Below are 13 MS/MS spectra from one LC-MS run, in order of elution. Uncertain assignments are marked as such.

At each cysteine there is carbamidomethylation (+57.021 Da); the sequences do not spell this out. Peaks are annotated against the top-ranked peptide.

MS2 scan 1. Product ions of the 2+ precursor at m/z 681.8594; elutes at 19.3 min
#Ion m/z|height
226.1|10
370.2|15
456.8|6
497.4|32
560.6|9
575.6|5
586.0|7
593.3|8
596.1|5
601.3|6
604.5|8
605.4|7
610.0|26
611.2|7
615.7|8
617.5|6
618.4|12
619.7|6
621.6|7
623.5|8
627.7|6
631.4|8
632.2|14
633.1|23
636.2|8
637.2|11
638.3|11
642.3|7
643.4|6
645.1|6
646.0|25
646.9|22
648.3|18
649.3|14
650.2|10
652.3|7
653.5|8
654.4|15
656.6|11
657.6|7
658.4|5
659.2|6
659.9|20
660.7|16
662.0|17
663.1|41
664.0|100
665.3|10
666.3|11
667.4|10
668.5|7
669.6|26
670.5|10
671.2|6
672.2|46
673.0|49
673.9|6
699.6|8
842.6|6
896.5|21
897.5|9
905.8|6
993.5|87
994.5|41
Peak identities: 631.4 -> y6, 896.5 -> y9, 993.5 -> y10, 497.4 -> y10 2+, 610.0 -> y12 2+, 370.2 -> b4, 673.0 -> parent-H2O 2+, 897.5 -> y9 isotope, 994.5 -> y10 isotope
Leading candidate: SGPQPPPAQAAVSR
Confidence: 60%

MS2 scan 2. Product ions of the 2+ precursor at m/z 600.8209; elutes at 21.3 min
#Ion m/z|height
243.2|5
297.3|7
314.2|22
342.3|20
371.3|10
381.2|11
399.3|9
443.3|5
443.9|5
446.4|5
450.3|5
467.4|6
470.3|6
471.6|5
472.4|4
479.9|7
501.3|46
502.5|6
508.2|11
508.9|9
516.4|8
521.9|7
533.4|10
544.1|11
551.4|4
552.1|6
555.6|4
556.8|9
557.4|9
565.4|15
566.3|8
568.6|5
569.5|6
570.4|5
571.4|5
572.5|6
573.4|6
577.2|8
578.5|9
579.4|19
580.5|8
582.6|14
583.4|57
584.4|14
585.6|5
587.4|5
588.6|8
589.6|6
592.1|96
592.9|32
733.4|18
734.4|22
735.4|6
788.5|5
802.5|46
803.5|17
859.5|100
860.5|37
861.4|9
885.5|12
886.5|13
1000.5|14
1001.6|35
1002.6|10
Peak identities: 446.4 -> y4, 533.4 -> y5, 802.5 -> y8, 859.5 -> y9, 479.9 -> y10 2+, 544.1 -> y12 2+, 572.5 -> y13 2+, 243.2 -> b4, 342.3 -> b5, 399.3 -> b6, 587.4 -> y6-NH3, 381.2 -> b6-H2O, 579.4 -> b8-H2O, 314.2 -> a5, 371.3 -> a6 or y3-H2O, 592.1 -> parent-H2O 2+, 580.5 -> b8-H2O isotope, 803.5 -> y8 isotope, 860.5 -> y9 isotope
Leading candidate: GGAGVGPTASGTLR
Confidence: 95%

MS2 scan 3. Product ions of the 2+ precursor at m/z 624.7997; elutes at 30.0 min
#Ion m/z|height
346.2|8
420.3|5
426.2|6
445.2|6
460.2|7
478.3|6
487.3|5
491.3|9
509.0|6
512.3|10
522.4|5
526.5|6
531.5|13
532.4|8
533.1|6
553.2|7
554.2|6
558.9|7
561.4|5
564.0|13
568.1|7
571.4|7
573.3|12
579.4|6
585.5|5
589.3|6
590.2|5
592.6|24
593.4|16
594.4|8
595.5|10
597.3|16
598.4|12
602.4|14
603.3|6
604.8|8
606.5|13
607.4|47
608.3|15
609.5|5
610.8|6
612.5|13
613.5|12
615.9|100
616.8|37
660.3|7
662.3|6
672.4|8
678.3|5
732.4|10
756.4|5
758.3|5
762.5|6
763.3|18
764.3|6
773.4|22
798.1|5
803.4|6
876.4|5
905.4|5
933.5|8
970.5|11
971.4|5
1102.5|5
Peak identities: 420.3 -> y3, 491.3 -> y4, 732.4 -> y6, 803.4 -> y7, 758.3 -> b8, 1102.5 -> b11, 602.4 -> y5-NH3 or a7, 615.9 -> parent-H2O 2+
Leading candidate: GEDGSALQACLK
Confidence: 70%

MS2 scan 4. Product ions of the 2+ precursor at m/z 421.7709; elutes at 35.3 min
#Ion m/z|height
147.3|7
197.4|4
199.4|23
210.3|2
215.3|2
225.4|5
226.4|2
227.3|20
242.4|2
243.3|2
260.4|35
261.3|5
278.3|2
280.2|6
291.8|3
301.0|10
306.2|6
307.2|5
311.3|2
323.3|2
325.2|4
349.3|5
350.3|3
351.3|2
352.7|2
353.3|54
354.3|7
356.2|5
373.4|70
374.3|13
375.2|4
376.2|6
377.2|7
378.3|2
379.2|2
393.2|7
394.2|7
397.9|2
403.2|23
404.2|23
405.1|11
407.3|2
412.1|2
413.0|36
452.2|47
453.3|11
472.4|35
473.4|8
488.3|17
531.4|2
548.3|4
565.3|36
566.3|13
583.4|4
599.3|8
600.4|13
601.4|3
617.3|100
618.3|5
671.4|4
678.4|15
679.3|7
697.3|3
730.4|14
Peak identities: 147.3 -> y1, 260.4 -> y2, 373.4 -> y3, 472.4 -> y4, 600.4 -> y5, 301.0 -> y5 2+, 353.3 -> b3-H2O, 452.2 -> b4-H2O, 565.3 -> b5-H2O, 678.4 -> b6-H2O, 215.3 -> a2, 413.0 -> parent-H2O 2+, 374.3 -> y3 isotope, 473.4 -> y4 isotope, 566.3 -> b5-H2O isotope, 601.4 -> y5 isotope
Leading candidate: EIQVLLK
Confidence: 85%

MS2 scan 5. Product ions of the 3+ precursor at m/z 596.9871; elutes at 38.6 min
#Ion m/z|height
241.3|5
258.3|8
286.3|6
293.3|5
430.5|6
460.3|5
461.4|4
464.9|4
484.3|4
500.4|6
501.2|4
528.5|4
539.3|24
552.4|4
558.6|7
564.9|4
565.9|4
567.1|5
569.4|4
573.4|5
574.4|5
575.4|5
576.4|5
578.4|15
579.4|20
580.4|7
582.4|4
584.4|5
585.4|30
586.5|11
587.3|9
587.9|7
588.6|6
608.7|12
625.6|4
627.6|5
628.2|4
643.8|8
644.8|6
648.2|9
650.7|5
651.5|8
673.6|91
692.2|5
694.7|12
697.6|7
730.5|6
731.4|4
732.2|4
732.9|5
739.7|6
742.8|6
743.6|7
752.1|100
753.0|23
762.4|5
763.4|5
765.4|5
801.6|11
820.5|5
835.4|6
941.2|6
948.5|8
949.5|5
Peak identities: nothing assigned
Leading candidate: no confident match

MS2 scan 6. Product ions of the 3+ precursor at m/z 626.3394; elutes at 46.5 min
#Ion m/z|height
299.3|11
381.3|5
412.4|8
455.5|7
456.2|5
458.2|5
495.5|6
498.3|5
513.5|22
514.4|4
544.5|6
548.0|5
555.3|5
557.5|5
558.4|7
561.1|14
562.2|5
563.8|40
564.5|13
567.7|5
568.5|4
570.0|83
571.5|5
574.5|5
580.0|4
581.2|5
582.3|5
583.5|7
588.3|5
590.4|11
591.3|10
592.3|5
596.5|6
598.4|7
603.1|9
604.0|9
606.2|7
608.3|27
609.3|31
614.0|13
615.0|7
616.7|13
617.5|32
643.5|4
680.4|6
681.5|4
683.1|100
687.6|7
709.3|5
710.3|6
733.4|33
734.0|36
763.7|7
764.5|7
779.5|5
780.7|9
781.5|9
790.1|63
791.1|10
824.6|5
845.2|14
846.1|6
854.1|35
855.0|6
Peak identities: 683.1 -> y12 2+, 733.4 -> y13 2+, 790.1 -> y14 2+, 854.1 -> y15 2+, 570.0 -> y15 3+, 603.1 -> y16 3+, 299.3 -> b3, 412.4 -> b4, 513.5 -> b5, 845.2 -> y15-H2O 2+, 514.4 -> b5 isotope
Leading candidate: AVQLTPQWADAHVTLAR
Confidence: 80%

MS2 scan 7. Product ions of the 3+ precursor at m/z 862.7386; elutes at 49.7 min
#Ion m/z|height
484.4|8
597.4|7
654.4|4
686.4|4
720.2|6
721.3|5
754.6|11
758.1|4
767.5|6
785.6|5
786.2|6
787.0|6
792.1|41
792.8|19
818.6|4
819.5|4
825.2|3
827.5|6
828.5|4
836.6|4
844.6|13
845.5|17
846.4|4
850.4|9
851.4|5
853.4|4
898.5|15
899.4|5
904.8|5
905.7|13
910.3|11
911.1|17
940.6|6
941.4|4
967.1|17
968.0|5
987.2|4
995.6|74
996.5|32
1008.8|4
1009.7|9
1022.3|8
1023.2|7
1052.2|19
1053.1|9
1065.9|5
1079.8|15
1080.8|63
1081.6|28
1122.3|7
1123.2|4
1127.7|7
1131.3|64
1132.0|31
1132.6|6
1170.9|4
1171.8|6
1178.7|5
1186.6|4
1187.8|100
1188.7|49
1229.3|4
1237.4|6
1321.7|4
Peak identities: 686.4 -> y8, 905.7 -> y22 2+ or b9
Leading candidate: VANDAAYAEMGAGGGGAAPATPPGAGAGTR
Confidence: 30%
Other candidates: PALEWCAAHGCSWDVSALKEAAR picked at isotope +1 (5%)

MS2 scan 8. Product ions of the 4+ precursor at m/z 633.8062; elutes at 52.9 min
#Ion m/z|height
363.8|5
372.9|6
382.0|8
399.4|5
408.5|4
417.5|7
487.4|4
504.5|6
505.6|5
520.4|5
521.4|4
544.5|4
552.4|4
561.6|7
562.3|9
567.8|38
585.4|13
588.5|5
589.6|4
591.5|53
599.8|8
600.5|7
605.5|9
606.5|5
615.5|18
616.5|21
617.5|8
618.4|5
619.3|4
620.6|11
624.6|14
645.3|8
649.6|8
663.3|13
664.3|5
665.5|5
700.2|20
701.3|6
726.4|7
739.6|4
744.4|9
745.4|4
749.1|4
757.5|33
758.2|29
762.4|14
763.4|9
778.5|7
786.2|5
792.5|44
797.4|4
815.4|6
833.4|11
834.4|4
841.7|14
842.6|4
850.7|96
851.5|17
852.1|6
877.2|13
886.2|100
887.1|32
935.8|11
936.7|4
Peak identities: 700.2 -> y13 2+, 757.5 -> y14 2+, 850.7 -> y15 2+, 886.2 -> y16 2+, 591.5 -> y16 3+, 935.8 -> y17 2+, 792.5 -> y22 3+, 663.3 -> b7, 762.4 -> b8, 833.4 -> b9, 841.7 -> y15-H2O 2+, 877.2 -> y16-H2O 2+, 645.3 -> b7-H2O, 744.4 -> b8-H2O, 815.4 -> b9-H2O, 664.3 -> b7 isotope, 745.4 -> b8-H2O isotope, 763.4 -> b8 isotope, 834.4 -> b9 isotope
Leading candidate: GTSADCAVAWDTVEELSAAVSHKK
Confidence: 90%

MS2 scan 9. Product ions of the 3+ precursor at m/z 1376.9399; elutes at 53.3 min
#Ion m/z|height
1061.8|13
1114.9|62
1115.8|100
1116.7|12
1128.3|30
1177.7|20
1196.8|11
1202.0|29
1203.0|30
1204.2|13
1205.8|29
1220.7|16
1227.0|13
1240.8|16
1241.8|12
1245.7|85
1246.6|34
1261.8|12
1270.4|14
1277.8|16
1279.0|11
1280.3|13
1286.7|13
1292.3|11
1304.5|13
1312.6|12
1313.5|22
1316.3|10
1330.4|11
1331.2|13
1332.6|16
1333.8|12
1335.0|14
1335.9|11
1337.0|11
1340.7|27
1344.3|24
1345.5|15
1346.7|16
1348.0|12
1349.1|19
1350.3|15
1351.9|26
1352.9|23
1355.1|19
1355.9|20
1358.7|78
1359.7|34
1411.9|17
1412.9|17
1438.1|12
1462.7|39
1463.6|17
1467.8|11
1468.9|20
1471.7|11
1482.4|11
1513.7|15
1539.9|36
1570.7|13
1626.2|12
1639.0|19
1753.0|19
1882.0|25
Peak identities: nothing assigned
Leading candidate: no confident match

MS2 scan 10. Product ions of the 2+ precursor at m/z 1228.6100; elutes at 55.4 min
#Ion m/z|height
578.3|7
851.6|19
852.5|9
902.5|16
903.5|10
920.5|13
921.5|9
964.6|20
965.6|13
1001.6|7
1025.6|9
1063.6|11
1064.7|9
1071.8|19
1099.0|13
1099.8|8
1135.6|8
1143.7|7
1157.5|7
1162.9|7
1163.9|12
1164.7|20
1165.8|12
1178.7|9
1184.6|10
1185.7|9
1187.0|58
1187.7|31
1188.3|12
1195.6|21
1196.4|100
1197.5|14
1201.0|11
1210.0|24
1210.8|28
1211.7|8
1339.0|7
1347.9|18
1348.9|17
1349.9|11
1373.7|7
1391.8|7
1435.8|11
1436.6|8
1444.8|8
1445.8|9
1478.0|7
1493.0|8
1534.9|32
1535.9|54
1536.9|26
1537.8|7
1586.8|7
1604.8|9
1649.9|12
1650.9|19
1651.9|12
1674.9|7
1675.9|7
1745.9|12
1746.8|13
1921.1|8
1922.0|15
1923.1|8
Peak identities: nothing assigned
Leading candidate: unknown

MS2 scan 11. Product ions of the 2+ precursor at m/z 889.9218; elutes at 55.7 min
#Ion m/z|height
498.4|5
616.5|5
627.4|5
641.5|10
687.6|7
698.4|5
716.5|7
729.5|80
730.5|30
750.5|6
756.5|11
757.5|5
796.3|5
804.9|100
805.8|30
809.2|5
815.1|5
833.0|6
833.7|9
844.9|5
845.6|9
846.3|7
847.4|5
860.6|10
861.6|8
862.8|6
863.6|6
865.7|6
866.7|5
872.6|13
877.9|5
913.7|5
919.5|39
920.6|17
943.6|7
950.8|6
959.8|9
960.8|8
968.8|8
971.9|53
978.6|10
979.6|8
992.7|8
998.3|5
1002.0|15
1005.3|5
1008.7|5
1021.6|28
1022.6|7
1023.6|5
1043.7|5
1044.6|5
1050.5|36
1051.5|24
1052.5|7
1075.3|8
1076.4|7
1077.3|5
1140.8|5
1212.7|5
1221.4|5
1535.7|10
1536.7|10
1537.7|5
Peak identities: 729.5 -> y6, 860.6 -> y7, 641.5 -> y10 2+, 833.7 -> y14 2+, 498.4 -> b5, 627.4 -> b6, 756.5 -> b7, 919.5 -> b8, 1050.5 -> b9, 1535.7 -> b13, 730.5 -> y6 isotope, 757.5 -> b7 isotope, 920.6 -> b8 isotope, 1051.5 -> b9 isotope, 1536.7 -> b13 isotope
Leading candidate: (ac)-AVDAVEEYMPPQYPK
Confidence: 55%

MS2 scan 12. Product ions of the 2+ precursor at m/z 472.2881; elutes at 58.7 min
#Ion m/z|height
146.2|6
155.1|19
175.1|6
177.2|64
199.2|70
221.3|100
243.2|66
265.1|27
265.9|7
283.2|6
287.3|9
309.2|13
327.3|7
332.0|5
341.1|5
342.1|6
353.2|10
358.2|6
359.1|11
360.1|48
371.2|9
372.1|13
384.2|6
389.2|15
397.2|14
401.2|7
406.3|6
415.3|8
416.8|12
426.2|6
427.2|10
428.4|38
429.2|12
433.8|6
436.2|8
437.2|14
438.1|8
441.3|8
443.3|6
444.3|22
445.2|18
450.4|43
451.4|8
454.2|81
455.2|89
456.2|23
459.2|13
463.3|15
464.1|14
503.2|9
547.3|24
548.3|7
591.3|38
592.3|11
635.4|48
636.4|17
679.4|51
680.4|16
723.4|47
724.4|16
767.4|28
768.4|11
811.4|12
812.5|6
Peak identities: nothing assigned
Leading candidate: unassigned

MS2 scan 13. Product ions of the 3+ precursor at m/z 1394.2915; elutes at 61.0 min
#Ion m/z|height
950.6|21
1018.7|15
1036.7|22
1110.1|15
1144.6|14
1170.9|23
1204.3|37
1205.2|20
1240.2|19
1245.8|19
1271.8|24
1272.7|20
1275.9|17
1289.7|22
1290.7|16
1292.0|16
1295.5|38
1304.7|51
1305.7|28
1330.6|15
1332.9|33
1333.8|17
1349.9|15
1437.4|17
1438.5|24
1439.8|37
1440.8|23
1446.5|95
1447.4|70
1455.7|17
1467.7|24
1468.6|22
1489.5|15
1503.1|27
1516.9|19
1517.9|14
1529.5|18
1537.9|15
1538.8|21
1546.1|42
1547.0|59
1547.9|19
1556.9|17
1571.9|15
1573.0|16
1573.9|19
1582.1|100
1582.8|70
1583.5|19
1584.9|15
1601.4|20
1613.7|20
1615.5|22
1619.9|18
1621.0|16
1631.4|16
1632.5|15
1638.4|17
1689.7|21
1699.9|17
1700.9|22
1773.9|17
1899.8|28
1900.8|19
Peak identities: nothing assigned
Leading candidate: unidentified

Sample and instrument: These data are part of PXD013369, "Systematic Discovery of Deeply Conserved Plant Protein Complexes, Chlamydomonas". Species: Chlamydomonas reinhardtii. Conditions of this sample: run type: fraction series; material: whole cells; fraction: 50. Protease used: trypsin. Fragmented using CID. Fragment tolerance: 0.5 m/z.